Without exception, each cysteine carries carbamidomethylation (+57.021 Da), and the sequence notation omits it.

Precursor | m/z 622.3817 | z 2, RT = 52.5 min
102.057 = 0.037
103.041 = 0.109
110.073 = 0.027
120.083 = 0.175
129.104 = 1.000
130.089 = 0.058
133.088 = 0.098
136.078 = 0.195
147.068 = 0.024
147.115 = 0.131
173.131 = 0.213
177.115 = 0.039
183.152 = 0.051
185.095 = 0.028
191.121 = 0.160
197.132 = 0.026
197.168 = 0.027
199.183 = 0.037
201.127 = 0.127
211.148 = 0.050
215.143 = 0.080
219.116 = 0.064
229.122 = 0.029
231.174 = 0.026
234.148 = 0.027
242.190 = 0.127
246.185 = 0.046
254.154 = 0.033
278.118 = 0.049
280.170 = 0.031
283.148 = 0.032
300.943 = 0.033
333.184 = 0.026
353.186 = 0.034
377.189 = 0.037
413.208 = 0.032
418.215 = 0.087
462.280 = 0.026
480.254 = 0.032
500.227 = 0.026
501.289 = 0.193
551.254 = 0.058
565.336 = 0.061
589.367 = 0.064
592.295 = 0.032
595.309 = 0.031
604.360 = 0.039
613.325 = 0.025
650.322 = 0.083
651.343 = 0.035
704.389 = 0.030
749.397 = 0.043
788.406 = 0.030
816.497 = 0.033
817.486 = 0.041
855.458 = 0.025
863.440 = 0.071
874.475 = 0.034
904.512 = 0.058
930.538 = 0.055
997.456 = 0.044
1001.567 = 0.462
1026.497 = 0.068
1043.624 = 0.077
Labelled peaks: y1-H2O (129.104), y1-NH3 (130.089), y1 (147.115), a2 (173.131), b2 (201.127), y2-H2O (242.190), y5 (589.367), y7 (816.497), y8 (930.538), y9 (1043.624)
Matches:
1. TVLNNIDLTIK	high
Mods: none
Formula: C55H98N14O18
Calculated mass: 1242.7184 Da
Error: +24.5 ppm
Matched intensity: 36%
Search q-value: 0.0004
Stretches of unproven order: T1-V2, N5-I6, D7-I10

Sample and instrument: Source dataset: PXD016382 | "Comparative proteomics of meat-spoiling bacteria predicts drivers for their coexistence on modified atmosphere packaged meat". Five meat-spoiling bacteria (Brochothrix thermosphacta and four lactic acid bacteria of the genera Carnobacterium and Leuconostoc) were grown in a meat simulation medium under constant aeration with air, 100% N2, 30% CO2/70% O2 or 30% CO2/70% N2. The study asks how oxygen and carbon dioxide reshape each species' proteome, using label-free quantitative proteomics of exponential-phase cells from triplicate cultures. The sample: material: bacterial cells; medium: meat simulation medium; time: exponential growth phase. The protein sample was treated with trypsin for digestion. The measurements used Q Exactive HF-X as the mass spectrometer and HCD for fragmentation.